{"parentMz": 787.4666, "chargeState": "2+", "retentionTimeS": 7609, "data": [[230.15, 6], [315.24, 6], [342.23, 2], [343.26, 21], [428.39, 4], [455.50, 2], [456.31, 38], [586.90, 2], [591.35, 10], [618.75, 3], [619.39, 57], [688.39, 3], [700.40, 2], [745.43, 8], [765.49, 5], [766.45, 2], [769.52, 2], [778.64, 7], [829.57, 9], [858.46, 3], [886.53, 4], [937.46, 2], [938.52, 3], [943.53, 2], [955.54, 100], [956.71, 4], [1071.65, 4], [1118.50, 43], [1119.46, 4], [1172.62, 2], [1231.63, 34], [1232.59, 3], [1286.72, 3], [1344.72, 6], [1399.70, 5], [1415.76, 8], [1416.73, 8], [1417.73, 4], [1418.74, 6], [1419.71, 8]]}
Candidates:
- [TMT6plex]-LLYPLGGQTNLR, secure, 99%
Elemental formula: C69[13C]4H121N18[15N]O19
Calculated monoisotopic mass: 1572.9191 Da
Matched intensity: 85%
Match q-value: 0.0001
Protein's organism: Homo sapiens
Order taken from the database: none
Explained peaks: 955.54 y9 | 619.39 b3 | 1118.50 y10 | 456.31 b2 | 1231.63 y11 | 343.26 b1 | 591.35 a3 | 829.57 b5 | 745.43 y7 | 778.64 precursor-H2O^2+ | 315.24 a1 | 1399.70 b11 | 1119.46 y10 isotope | 1071.65 b8 | 428.39 a2 | 886.53 b6 | 956.71 y9 isotope | 1286.72 b10 | 858.46 y8 | 938.52 y9-NH3 | 1232.59 y11 isotope | 943.53 b7 | 1172.62 b9 | 937.46 y9-H2O

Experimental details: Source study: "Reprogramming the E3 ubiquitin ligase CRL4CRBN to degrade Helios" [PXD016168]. Organism(s): Homo sapiens. Sample conditions: run type: fraction series; strain: Jurkat; material: cells; health: T-cell acute lymphoblastic leukemia cell line; time: 4 hours; tmt channels: vehicle (DMSO) x3, ALV1 1 µM, ALV2 1 µM; fraction: 6. Digestion of the proteins employed trypsin. The measurements used Orbitrap Fusion Lumos as the mass spectrometer and CID for fragmentation. Fragment m/z values are accurate only to about 0.5.